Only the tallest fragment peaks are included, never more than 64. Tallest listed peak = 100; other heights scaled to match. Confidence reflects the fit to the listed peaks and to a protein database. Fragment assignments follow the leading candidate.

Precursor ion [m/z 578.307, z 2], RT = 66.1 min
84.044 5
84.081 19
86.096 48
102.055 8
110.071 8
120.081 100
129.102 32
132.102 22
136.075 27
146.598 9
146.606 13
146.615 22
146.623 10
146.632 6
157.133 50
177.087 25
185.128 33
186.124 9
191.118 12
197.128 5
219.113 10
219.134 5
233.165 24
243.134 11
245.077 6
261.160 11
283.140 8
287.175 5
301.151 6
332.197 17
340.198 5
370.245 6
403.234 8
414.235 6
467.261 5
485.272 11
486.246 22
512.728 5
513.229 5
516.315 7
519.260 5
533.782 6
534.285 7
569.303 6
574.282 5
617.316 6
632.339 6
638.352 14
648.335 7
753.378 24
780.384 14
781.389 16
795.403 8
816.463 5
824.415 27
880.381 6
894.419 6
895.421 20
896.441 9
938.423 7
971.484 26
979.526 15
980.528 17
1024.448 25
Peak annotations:
  84.081 immonium K-NH3
  86.096 immonium L/I
  120.081 immonium F
  136.075 immonium Y
  157.133 a2
  177.087 y2
  185.128 b2
  186.124 int GK
  191.118 int FA-CO
  219.113 int FA
  233.165 int LF-CO
  261.160 int LF
  301.151 int DGK
  332.197 b3
  403.234 b4
  414.235 int DGKL
  486.246 y9^2
  533.782 b10^2
  534.285 b10^2 isotope
  569.303 precursor-H2O^2
  638.352 y6
  753.378 y7
  816.463 b8
  824.415 y8
  971.484 y9
  979.526 b9
  980.528 b9 isotope
Suggested sequence: ALFADGKLYSA - firm, 99%
Molecular formula: C54H82N12O16
Calculated monoisotopic mass: 1154.5972 Da
Share of listed intensity explained: 62%
Bond coverage: 7 of 10
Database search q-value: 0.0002
Measured neutral mass: 1154.599 Da
Order not shown by the fragments: A1-L2, G6-L8

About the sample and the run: Origin (species): Homo sapiens. The sample: run type: fraction series; strain: SK-N-MC expressing HLA-A*02:01; material: cells; health: Ewing sarcoma; treatment: interferon gamma; dose: 100 IU/mL; time: 24 h; extract: HLA class I peptides (bb7.2 immunoprecipitation); fraction: 1. No protease was used to prepare these peptides. Acquisition details: instrument Orbitrap Fusion, fragmentation HCD.